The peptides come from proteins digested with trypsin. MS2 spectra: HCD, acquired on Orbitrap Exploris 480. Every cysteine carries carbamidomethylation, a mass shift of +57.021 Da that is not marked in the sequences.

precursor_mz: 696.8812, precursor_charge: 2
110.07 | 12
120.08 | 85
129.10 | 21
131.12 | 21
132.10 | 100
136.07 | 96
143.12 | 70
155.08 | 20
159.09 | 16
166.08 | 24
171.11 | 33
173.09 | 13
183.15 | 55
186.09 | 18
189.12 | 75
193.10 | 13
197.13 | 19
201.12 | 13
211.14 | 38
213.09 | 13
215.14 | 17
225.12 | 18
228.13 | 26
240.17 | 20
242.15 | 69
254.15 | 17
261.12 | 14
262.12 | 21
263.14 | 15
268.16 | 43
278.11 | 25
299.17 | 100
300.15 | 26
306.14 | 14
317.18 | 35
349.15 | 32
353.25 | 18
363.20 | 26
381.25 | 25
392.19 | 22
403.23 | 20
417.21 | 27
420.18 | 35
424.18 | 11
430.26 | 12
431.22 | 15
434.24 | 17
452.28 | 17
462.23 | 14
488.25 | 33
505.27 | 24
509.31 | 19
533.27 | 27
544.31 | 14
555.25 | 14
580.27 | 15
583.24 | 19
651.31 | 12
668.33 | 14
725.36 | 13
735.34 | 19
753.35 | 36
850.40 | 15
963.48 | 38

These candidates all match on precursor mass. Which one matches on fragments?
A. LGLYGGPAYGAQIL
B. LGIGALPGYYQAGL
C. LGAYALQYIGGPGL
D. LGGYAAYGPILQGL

D, which is LGGYAAYGPILQGL. Matching b and y ions: 2 for A, 3 for B, 4 for C and 11 for D.

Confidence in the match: confident
Labelled peaks: 132.10 = y1 | 136.07 = immonium Y | 143.12 = a2 | 171.11 = b2 | 189.12 = y2 | 228.13 = b3 | 268.16 = int. GPI | 278.11 = int. GGY | 299.17 = y3-H2O | 300.15 = y3-NH3 | 306.14 = int. YAA | 317.18 = y3 | 349.15 = int. GGYA | 381.25 = int. GPIL | 430.26 = y4 | 434.24 = a5 | 452.28 = int. PILQ | 462.23 = b5 | 505.27 = a6 | 533.27 = b6 | 735.34 = b8-H2O | 753.35 = b8 | 850.40 = b9 | 963.48 = b10